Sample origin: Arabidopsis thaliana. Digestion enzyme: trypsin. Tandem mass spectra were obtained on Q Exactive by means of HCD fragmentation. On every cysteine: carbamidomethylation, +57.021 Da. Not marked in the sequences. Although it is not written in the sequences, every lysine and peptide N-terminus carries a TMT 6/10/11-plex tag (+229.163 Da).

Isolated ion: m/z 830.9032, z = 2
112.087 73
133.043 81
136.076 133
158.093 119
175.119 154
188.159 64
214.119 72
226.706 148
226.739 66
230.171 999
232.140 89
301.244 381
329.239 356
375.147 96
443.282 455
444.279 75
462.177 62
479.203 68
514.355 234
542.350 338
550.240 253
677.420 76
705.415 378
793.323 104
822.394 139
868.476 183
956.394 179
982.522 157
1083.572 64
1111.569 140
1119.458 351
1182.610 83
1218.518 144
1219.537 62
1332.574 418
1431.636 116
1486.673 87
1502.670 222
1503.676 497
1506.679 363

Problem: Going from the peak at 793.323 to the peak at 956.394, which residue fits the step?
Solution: The peaks are 163.071 apart, matching tyrosine (Y) with residue mass 163.063.

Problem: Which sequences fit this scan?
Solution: VNVYYNEASCGR
Confidence: 0.90

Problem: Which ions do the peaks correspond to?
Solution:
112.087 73 immonium R-NH3
133.043 81 immonium C(cam)
136.076 133 immonium Y
158.093 119 y1-NH3
175.119 154 y1
188.159 64 n/a
214.119 72 int NV
226.706 148 n/a
226.739 66 n/a
230.171 999 whole tag
232.140 89 y2
301.244 381 a1
329.239 356 b1
375.147 96 y3-NH3
443.282 455 b2
444.279 75 b2 iso1
462.177 62 y4-NH3
479.203 68 y4
514.355 234 a3
542.350 338 b3
550.240 253 y5
677.420 76 a4
705.415 378 b4
793.323 104 y7
822.394 139 parent-NH3++
868.476 183 b5
956.394 179 y8
982.522 157 b6
1083.572 64 a7
1111.569 140 b7
1119.458 351 y9
1182.610 83 b8
1218.518 144 y10
1219.537 62 y10 iso1
1332.574 418 y11
1431.636 116 n/a
1486.673 87 b11
1502.670 222 n/a
1503.676 497 n/a
1506.679 363 n/a

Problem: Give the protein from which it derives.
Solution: Tubulin beta-6 chain (TUBB6, P29514), residues 47 to 58; the same sequence is also encoded elsewhere (other genes: 3).

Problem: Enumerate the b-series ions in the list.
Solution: b1, b2, b3, b4, b5, b6, b7, b8 and b11.

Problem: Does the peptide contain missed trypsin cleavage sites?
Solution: No, none.

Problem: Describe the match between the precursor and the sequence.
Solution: The error is +2.4 ppm relative to the theoretical m/z of 830.9012.